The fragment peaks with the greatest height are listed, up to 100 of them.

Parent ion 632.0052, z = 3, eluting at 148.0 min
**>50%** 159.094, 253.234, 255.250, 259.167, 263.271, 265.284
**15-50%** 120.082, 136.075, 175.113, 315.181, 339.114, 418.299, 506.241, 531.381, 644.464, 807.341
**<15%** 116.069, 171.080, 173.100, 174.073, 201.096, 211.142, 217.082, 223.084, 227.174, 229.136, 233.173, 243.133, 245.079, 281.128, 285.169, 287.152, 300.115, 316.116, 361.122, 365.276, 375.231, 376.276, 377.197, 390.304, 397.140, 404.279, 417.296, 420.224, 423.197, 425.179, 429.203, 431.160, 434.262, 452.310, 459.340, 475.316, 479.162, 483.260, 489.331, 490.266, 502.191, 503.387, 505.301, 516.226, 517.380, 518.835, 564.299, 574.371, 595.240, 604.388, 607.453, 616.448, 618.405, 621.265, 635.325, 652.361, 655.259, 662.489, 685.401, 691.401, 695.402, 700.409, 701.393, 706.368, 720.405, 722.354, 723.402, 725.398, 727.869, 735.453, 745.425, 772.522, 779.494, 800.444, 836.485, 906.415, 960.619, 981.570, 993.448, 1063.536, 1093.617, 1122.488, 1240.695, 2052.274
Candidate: [+304.2071]-LLIQESVWDEAMR, probability 0.99
PTMs: a TMTpro tag on the N-terminus
Molecular formula: C78[13C]7H137N19[15N]2O25S
Calculated monoisotopic mass: 1892.9991 Da
Cleavages seen: 10 of 12
From protein: Aldehyde dehydrogenase family 16 member A1 (Aldh16a1, G3I000)
Position in protein: 309-321
Species: Cricetulus griseus
Residues the ladder does not order: A11-R13
Peaks accounted for: imm. W = 159.094, b2 = 531.381, y6 = 807.341, b1 = 418.299, b3 = 644.464, y4 = 506.241, y5 = 621.265, y8 = 993.448, y7 = 906.415, b4 = 772.522, y3 = 377.197, y9 = 1122.488, a1 = 390.304, int(WDEA) = 502.191, a2 = 503.387, int(DEA) = 316.116

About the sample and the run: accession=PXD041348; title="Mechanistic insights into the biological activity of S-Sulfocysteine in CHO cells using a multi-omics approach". Taxonomy: Cricetulus griseus. Sample conditions: run type: fraction series; strain: CHO-K1 GS; material: cells; extract: tryptic peptides, high pH reversed-phase fraction; fraction: fraction 3. Digestion was done with trypsin. The data come from timsTOF Pro.